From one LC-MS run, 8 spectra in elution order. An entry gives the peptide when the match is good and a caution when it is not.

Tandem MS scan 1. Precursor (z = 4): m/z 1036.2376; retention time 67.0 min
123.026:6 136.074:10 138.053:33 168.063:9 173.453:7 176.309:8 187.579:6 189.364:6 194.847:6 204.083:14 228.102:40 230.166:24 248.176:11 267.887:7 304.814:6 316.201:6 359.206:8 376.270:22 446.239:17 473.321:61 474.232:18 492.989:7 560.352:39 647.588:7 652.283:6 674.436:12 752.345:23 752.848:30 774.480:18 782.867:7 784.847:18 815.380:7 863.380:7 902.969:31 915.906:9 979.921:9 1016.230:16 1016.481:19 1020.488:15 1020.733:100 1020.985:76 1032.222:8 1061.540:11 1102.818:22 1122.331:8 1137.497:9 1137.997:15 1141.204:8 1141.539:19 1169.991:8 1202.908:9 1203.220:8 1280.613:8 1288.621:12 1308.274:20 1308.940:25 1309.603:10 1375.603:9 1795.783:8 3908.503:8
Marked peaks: 376.27 [y1]; 473.32 [y2]; 560.35 [y3]; 774.48 [y5]; 902.97 [y15^2]; 359.21 [b1]; 474.23 [b2]; 446.24 [a2]; 136.07 [imm(Y)]; 230.17 [intact tag]
First choice: [TMT6plex]-EDM[Oxidation]TRSTELGSDYYELSDSRGSAQESLDTISPK[TMT6plex]
Match confidence: 60%
Other possibilities: -
Precursor neutral mass: 4140.921 Da

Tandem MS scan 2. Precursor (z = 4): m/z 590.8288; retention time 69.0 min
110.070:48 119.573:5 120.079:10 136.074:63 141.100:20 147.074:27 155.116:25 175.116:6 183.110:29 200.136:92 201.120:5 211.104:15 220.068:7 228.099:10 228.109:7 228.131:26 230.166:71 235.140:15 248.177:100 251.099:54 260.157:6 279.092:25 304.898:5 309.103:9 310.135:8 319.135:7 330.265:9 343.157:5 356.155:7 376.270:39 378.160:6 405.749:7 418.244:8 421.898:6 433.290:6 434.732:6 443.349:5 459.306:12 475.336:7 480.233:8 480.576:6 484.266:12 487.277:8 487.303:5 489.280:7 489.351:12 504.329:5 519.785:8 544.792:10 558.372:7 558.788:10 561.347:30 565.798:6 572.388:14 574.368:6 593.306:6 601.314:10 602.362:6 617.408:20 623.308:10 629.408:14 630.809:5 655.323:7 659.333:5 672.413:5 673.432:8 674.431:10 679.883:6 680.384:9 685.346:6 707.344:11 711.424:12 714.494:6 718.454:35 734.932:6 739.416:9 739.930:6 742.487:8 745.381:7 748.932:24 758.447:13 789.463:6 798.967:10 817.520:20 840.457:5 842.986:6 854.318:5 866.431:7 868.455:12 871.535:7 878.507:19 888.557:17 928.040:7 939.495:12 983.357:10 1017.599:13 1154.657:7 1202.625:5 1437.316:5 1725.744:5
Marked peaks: 147.07 [y1]; 260.16 [y2]; 617.41 [y3]; 718.45 [y4]; 817.52 [y5]; 888.56 [y6]; 1017.60 [y7]; 1154.66 [y8]; 871.54 [y6-NH3]; 110.07 [imm(H)]; 136.07 [imm(Y)]; 230.17 [intact tag]
First choice: [TMT6plex]-NLDYVATSIHEAVTK[TMT6plex]IQ
Match confidence: 99%
Other possibilities: -
Precursor neutral mass: 2359.286 Da; Residues whose order the peaks leave open: N1-I9

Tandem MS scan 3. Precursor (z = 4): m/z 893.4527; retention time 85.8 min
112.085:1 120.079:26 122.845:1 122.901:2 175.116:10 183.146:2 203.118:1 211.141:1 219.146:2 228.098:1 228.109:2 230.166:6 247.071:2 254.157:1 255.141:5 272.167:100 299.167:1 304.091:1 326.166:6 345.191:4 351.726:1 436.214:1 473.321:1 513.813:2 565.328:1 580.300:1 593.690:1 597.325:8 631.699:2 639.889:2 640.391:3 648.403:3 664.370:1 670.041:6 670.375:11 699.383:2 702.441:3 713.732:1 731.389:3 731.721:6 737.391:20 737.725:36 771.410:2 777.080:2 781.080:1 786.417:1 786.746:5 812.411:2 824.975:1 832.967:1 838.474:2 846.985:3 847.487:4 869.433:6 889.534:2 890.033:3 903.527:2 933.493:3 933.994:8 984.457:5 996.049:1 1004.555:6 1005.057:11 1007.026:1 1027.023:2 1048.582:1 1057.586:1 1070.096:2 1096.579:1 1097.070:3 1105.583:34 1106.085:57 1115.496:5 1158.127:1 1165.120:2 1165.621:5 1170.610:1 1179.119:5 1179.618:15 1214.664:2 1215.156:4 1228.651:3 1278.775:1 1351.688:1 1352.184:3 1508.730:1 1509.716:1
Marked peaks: 175.12 [y1]; 272.17 [y2]; 597.33 [y5]; 299.17 [y5^2]; 812.41 [y7]; 869.43 [y8]; 984.46 [y9]; 1115.50 [y10]; 345.19 [b1]; 702.44 [b2]; 351.73 [b2^2]; 513.81 [b5^2]; 648.40 [b7^2]; 846.99 [b10^2]; 903.53 [b11^2]; 631.70 [b12^3]; 1004.56 [b13^2]; 670.04 [b13^3]; 1105.58 [b15^2]; 737.39 [b15^3]; 1179.12 [b16^2]; 786.42 [b16^3]; 1228.65 [b17^2]; 1351.69 [b19^2]; 254.16 [y2-H2O]; 255.14 [y2-NH3]; 580.30 [y5-NH3]; 1278.78 [b7-NH3]; 639.89 [b7-NH3^2]; 838.47 [b10-NH3^2]; 996.05 [b13-NH3^2]; 1096.58 [b15-H2O^2]; 1097.07 [b15-NH3^2]; 1170.61 [b16-NH3^2]; 183.15 [int. PL-CO]; 211.14 [int. PL]; 247.07 [int. MD]; 304.09 [int. MDG]; 326.17 [int. PLD]; 112.09 [imm(R-NH3)]; 120.08 [imm(F)]; 230.17 [intact tag]; 640.39 [b7-NH3^2 M+1]; 670.38 [b13^3 M+1]; 737.73 [b15^3 M+1]; 847.49 [b10^2 M+1]; 1005.06 [b13^2 M+1]; 1106.09 [b15^2 M+1]; 1352.18 [b19^2 M+1]
First choice: [TMT6plex]-DK[TMT6plex]PVQIRPWNLSDSDFVMDGSQPLDPR
Match confidence: 99%
Other possibilities: -
Precursor neutral mass: 3569.782 Da; Residues whose order the peaks leave open: P3-Q5, I6-R7, P8-N10, S14-D15, S21-Q22, P23-D25

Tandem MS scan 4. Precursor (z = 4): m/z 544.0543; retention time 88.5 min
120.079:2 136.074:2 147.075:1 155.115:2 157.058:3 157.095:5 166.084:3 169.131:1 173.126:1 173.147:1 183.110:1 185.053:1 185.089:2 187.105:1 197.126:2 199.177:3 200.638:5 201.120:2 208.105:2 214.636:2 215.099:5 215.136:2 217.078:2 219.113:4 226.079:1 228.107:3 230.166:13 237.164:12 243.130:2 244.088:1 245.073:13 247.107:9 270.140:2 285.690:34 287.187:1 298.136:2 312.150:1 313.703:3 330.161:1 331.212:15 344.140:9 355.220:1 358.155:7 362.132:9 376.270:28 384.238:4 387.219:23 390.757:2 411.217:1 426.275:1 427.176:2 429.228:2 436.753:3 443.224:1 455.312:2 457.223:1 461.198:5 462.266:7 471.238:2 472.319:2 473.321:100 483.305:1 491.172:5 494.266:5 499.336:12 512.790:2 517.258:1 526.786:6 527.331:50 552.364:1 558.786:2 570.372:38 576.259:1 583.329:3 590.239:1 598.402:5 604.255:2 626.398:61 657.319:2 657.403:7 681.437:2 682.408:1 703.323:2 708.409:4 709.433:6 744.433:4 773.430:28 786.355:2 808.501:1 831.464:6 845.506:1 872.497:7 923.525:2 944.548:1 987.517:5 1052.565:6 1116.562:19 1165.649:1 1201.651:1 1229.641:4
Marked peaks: 376.27 [y1]; 473.32 [y2]; 237.16 [y2^2]; 570.37 [y3]; 285.69 [y3^2]; 657.40 [y4]; 744.43 [y5]; 831.46 [y6]; 944.55 [y7]; 331.21 [b1]; 527.33 [b3]; 626.40 [b4]; 773.43 [b5]; 872.50 [b6]; 987.52 [b7]; 1116.56 [b8]; 1229.64 [b9]; 455.31 [y2-H2O]; 552.36 [y3-H2O]; 709.43 [b5-CH4SO]; 808.50 [b6-CH4SO]; 923.53 [b7-CH4SO]; 1052.57 [b8-CH4SO]; 1165.65 [b9-CH4SO]; 499.34 [a3]; 598.40 [a4]; 1201.65 [a9]; 157.10 [int. SP-CO]; 169.13 [int. PV-CO]; 173.13 [int. LS-CO]; 183.11 [int. LS-H2O]; 185.09 [int. SP]; 187.11 [int. VD-CO]; 197.13 [int. PV]; 201.12 [int. LS]; 215.10 [int. VD]; 215.14 [int. EI-CO]; 217.08 [int. DE-CO]; 219.11 [int. VM[Oxidation]-CO]; 243.13 [int. EI]; 245.07 [int. DE]; 247.11 [int. VM[Oxidation]]; 344.14 [int. VDE]; 358.16 [int. DEI]; 362.13 [int. M[Oxidation]VD]; 443.22 [int. PVVM[Oxidation]]; 457.22 [int. VDEI]; 461.20 [int. VM[Oxidation]VD]; 471.24 [int. DEIL]; 491.17 [int. M[Oxidation]VDE]; 657.32 [int. PVVM[Oxidation]VD]; 230.17 [intact tag]
First choice: [TMT6plex]-TPVVM[Oxidation]VDEILSSSPPK[TMT6plex]
Match confidence: 99%
Other possibilities: -
Precursor neutral mass: 2172.188 Da; Residues whose order the peaks leave open: P2-V3

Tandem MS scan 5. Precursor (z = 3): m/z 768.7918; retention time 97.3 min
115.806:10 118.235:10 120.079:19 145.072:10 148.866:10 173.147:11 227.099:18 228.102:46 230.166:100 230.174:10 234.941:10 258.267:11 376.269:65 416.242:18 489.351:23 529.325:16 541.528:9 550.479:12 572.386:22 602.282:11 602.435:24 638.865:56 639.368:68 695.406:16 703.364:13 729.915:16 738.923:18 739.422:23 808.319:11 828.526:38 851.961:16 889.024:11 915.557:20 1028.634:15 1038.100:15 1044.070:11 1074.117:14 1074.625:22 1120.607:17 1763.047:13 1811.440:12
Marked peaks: 376.27 [y1]; 489.35 [y2]; 602.44 [y3]; 828.53 [y5]; 915.56 [y6]; 1028.63 [y7]; 416.24 [b1]; 529.33 [b2]; 638.87 [b6^2]; 695.41 [b7^2]; 738.92 [b8^2]; 851.96 [b10^2]; 729.92 [b8-H2O^2]; 120.08 [imm(F)]; 230.17 [intact tag]; 639.37 [b6^2 M+1]; 739.42 [b8^2 M+1]
First choice: [TMT6plex]-WIFK[TMT6plex]QDLSPELLK[TMT6plex]
Match confidence: 99%
Other possibilities: -
Precursor neutral mass: 2303.354 Da; Residues whose order the peaks leave open: F3-D6, P9-E10

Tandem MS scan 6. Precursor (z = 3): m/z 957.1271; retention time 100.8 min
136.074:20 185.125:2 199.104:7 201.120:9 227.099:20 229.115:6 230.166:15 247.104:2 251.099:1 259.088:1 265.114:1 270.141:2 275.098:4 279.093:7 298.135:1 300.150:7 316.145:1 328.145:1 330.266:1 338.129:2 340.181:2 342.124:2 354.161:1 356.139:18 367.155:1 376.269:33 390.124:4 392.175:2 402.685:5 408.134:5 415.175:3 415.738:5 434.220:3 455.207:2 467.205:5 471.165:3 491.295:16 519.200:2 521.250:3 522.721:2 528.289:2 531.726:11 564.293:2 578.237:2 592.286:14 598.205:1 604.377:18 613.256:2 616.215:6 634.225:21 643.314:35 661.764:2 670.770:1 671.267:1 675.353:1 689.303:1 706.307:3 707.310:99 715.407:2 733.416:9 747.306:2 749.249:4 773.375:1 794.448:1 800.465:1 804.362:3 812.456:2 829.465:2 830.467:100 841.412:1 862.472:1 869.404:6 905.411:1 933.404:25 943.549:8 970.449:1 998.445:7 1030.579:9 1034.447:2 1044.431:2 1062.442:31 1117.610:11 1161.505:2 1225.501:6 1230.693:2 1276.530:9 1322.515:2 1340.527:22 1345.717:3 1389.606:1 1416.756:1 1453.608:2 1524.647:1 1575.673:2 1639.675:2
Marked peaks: 376.27 [y1]; 491.30 [y2]; 604.38 [y3]; 733.42 [y4]; 830.47 [y5]; 415.74 [y5^2]; 943.55 [y6]; 1030.58 [y7]; 1117.61 [y8]; 1230.69 [y9]; 1345.72 [y10]; 1416.76 [y11]; 434.22 [b2]; 521.25 [b3]; 592.29 [b4]; 707.31 [b5]; 804.36 [b6]; 933.40 [b7]; 1062.44 [b8]; 1225.50 [b9]; 1340.53 [b10]; 1453.61 [b11]; 1524.65 [b12]; 1639.68 [b13]; 715.41 [y4-H2O]; 812.46 [y5-H2O]; 528.29 [b4-CH4SO]; 643.31 [b5-CH4SO]; 689.30 [b5-H2O]; 869.40 [b7-CH4SO]; 998.45 [b8-CH4SO]; 1044.43 [b8-H2O]; 1161.51 [b9-CH4SO]; 1276.53 [b10-CH4SO]; 1322.52 [b10-H2O]; 1389.61 [b11-CH4SO]; 1575.67 [b13-CH4SO]; 564.29 [a4]; 905.41 [a7]; 1034.45 [a8]; 185.13 [int. LA]; 199.10 [int. PE-CO]; 201.12 [int. LS]; 227.10 [int. PE]; 229.12 [int. DL]; 251.10 [int. YD-CO]; 259.09 [int. EE]; 279.09 [int. YD]; 298.14 [int. DLS-H2O]; 300.15 [int. DLA]; 316.15 [int. DLS]; 338.13 [int. PEE-H2O]; 340.18 [int. LPE]; 342.12 [int. DPE]; 356.14 [int. PEE]; 390.12 [int. EYD-H2O]; 392.18 [int. YDL]; 408.13 [int. EYD]; 415.18 [int. DLAD]; 455.21 [int. PEID]; 471.17 [int. DPEE]; 519.20 [int. PEEY]; 634.23 [int. PEEYD]; 747.31 [int. PEEYDL]; 136.07 [imm(Y)]; 230.17 [intact tag]
First choice: [TMT6plex]-GM[Oxidation]SADPEEYDLADLSSLPEIDK[TMT6plex]
Match confidence: 99%
Other possibilities: -
Precursor neutral mass: 2868.359 Da; Residues whose order the peaks leave open: G1-M2

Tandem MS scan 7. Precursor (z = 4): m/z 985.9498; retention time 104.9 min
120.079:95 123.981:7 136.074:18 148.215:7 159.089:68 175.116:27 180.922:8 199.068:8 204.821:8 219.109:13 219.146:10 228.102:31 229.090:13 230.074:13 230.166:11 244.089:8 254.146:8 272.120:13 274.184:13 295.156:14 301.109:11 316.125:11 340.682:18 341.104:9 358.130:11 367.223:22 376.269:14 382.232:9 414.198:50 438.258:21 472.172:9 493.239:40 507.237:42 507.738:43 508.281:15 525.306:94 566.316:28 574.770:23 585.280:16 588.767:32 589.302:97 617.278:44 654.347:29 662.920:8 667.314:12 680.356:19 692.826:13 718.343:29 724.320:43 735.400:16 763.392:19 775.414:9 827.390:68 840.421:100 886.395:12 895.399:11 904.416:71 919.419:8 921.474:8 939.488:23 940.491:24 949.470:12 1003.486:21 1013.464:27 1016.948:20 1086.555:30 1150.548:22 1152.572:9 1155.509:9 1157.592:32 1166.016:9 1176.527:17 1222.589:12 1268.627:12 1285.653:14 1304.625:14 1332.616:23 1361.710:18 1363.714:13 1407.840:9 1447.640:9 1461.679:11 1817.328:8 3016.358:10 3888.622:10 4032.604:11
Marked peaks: 175.12 [y1]; 274.18 [y2]; 589.30 [y5]; 295.16 [y5^2]; 718.34 [y6]; 904.42 [y7]; 1003.49 [y8]; 1150.55 [y9]; 367.22 [b1]; 438.26 [b2]; 566.32 [b3]; 680.36 [b5]; 340.68 [b5^2]; 827.39 [b6]; 414.20 [b6^2]; 1013.46 [b7]; 507.24 [b7^2]; 1176.53 [b8]; 588.77 [b8^2]; 617.28 [b9^2]; 1332.62 [b10]; 1447.64 [b11]; 724.32 [b11^2]; 1166.02 [b19^2]; 525.31 [y5-CH4SO]; 654.35 [y6-CH4SO]; 840.42 [y7-CH4SO]; 939.49 [y8-CH4SO]; 493.24 [y8-H2O^2]; 1086.56 [y9-CH4SO]; 1157.59 [y10-CH4SO]; 1285.65 [y11-CH4SO]; 763.39 [b6-CH4SO]; 949.47 [b7-CH4SO]; 886.40 [b14-NH3^2]; 1304.63 [a10]; 219.11 [int. AF]; 229.09 [int. NN]; 230.07 [int. DN]; 244.09 [int. NE]; 272.12 [int. GVD]; 301.11 [int. ADN]; 316.13 [int. WE]; 358.13 [int. NNE]; 472.17 [int. NNEN]; 120.08 [imm(F)]; 136.07 [imm(Y)]; 159.09 [imm(W)]; 230.17 [intact tag]; 507.74 [b7^2 M+1]; 940.49 [y8-CH4SO M+1]
First choice: [TMT6plex]-HAQGGM[Oxidation]WYGVDINNENIADNFQAFVWEPAM[Oxidation]VR
Match confidence: 99%
Other possibilities: -
Precursor neutral mass: 3939.770 Da; Residues whose order the peaks leave open: I12-D19, N20-A23, P28-M30

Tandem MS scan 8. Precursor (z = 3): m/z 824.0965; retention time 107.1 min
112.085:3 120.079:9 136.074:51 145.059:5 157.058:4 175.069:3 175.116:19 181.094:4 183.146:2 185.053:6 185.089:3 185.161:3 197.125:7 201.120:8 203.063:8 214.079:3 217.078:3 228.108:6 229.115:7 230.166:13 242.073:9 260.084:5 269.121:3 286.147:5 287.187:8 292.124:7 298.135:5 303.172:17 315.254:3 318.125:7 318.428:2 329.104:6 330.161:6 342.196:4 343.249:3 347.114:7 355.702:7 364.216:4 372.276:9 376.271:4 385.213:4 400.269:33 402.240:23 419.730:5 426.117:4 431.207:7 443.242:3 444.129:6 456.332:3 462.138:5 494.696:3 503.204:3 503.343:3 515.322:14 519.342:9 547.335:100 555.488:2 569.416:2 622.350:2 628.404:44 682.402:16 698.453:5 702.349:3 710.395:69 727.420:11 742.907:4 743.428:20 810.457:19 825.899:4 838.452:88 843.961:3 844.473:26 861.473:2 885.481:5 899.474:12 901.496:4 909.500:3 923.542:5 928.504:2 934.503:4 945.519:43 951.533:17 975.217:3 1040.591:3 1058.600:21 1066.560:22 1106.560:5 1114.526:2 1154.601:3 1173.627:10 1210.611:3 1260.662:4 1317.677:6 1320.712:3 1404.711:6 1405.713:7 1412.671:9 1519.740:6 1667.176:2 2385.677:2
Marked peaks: 175.12 [y1]; 303.17 [y2]; 402.24 [y3]; 515.32 [y4]; 628.40 [y5]; 743.43 [y6]; 844.47 [y7]; 945.52 [y8]; 1058.60 [y9]; 1173.63 [y10]; 1260.66 [y11]; 1317.68 [y12]; 1404.71 [y13]; 1519.74 [y14]; 287.19 [b1]; 400.27 [b2]; 547.34 [b3]; 710.40 [b4]; 838.45 [b5]; 951.53 [b6]; 1066.56 [b7]; 1210.61 [b9]; 1412.67 [b11]; 286.15 [y2-NH3]; 385.21 [y3-NH3]; 1040.59 [y9-H2O]; 934.50 [b6-NH3]; 372.28 [a2]; 519.34 [a3]; 682.40 [a4]; 810.46 [a5]; 923.54 [a6]; 145.06 [int. SG]; 175.07 [int. DS-CO]; 185.05 [int. DS-H2O]; 201.12 [int. ID-CO]; 203.06 [int. DS]; 217.08 [int. TD]; 229.12 [int. ID]; 242.07 [int. DSG-H2O]; 260.08 [int. DSG]; 292.12 [int. YQ]; 318.13 [int. TTD]; 330.16 [int. DLT]; 342.20 [int. DLI]; 347.11 [int. DSGS]; 431.21 [int. DLTT]; 443.24 [int. TDLI]; 112.09 [imm(R-NH3)]; 120.08 [imm(F)]; 136.07 [imm(Y)]; 230.17 [intact tag]; 1405.71 [y13 M+1]
First choice: [TMT6plex]-GIFYQIDSGSDLTTDLIVQR
Match confidence: 99%
Other possibilities: -
Precursor neutral mass: 2469.268 Da; Residues whose order the peaks leave open: none

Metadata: The sample derives from Mus musculus. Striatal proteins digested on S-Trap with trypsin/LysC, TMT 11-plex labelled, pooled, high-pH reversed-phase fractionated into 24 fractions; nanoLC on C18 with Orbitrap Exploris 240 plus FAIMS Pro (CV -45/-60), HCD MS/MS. Conditions of this sample: run type: fraction series; material: striatum; mixed conditions: vehicle + L-dopa and sitagliptin + L-dopa; fraction: fraction 05. Protease: trypsin. Tandem mass spectra were obtained on Orbitrap Exploris 240 by means of HCD fragmentation.